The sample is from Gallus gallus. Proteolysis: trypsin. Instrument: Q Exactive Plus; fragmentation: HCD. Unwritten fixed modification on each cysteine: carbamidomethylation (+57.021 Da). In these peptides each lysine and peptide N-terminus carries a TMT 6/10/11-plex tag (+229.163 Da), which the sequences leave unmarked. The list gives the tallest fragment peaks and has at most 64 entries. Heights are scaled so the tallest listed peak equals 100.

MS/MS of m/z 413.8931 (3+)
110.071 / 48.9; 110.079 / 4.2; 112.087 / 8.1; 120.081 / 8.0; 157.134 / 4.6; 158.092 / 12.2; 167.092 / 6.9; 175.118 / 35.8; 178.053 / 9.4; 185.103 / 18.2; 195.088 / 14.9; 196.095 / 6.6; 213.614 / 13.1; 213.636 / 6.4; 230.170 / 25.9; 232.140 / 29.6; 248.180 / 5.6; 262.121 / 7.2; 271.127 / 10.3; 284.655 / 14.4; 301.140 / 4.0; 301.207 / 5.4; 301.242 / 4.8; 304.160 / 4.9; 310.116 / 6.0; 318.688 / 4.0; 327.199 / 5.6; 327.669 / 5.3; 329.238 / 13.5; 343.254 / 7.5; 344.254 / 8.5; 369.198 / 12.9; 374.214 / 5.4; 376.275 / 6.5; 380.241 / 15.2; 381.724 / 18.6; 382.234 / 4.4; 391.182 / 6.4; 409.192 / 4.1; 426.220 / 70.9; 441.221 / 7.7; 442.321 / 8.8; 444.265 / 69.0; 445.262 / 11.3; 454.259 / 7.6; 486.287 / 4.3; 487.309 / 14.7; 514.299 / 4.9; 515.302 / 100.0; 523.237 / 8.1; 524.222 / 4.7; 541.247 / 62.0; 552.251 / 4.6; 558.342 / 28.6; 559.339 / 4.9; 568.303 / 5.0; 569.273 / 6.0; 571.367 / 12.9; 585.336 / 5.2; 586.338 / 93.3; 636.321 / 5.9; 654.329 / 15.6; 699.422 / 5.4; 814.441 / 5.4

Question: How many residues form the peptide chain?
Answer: 10 residues in total.

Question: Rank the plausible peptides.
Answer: VDAALDGHGR
Estimated confidence: 99%

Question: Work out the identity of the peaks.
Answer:
110.071  immonium H
112.087  immonium R-NH3
158.092  y1-NH3
167.092  int(GH-CO)
175.118  y1
185.103  y3^2
195.088  int(GH)
213.614  y4^2
230.170  whole tag
232.140  y2
262.121  y5-H2O^2
271.127  y5^2
301.242  a1
310.116  int(DGH)
327.669  y6^2
329.238  b1
369.198  y3
409.192  y4-NH3
426.220  y4
444.265  b2
487.309  a3
515.302  b3
523.237  y5-H2O
524.222  y5-NH3
541.247  y5
558.342  a4
586.338  b4
636.321  y6-H2O
654.329  y6
699.422  b5
814.441  b6

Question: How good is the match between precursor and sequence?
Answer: Calc. m/z 413.8930, error +0.3 ppm.

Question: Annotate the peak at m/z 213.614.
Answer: The ion at m/z 213.614 is y4^2, corresponding to the last 4 residues (GHGR), charge 2+.

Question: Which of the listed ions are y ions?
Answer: y1, y2, y3, y4, y5 and y6.

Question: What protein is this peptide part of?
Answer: G protein subunit beta 1 like (GNB1L, A0A8V1A5Q7), residues 87 to 96; number of other genes with the same peptide: 1.